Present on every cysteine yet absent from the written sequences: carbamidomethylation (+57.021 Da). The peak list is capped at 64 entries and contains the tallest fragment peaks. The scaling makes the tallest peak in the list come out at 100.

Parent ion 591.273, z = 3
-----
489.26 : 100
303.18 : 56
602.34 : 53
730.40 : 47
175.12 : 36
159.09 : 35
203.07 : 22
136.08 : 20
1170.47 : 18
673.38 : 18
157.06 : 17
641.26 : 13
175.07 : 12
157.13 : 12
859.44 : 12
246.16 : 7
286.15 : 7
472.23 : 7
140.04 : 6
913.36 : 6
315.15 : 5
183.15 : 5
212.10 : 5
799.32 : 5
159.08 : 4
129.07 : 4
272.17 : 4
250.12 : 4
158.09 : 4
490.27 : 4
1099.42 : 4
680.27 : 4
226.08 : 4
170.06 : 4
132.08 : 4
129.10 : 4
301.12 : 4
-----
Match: SDATHEGTNEGALWGAR
Probability: 0.99
Modified residues: none
Elemental formula: C73H110N24O28
Monoisotopic mass: 1770.7921 Da
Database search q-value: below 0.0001
Observed mass: 1770.797 Da
Residues the ladder does not order: S1-D2, A3-E6, G7-T8
Labelled peaks:
-----
489.26 : 100 y4
303.18 : 56 y3
602.34 : 53 y5
730.40 : 47 y7
175.12 : 36 y1
159.09 : 35 imm. W
203.07 : 22 b2
136.08 : 20 ?
1170.47 : 18 b12
673.38 : 18 y6
157.06 : 17 ?
641.26 : 13 b6
175.07 : 12 a2
157.13 : 12 ?
859.44 : 12 y8
246.16 : 7 y2
286.15 : 7 y3-NH3
472.23 : 7 y4-NH3
140.04 : 6 ?
913.36 : 6 b9
315.15 : 5 int. WGA
183.15 : 5 ?
212.10 : 5 ?
799.32 : 5 b8
159.08 : 4 int. GT
129.07 : 4 int. GA
272.17 : 4 ?
250.12 : 4 ?
158.09 : 4 y1-NH3
490.27 : 4 ?
1099.42 : 4 ?
680.27 : 4 ?
226.08 : 4 ?
170.06 : 4 ?
132.08 : 4 ?
129.10 : 4 ?
301.12 : 4 int. NEG
-----

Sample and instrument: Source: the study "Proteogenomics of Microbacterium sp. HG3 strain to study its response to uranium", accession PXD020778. The sample under study is from Microbacterium sp. Recorded for this sample: strain: HG3. The digesting enzyme was trypsin. The peptides were measured on Q Exactive HF.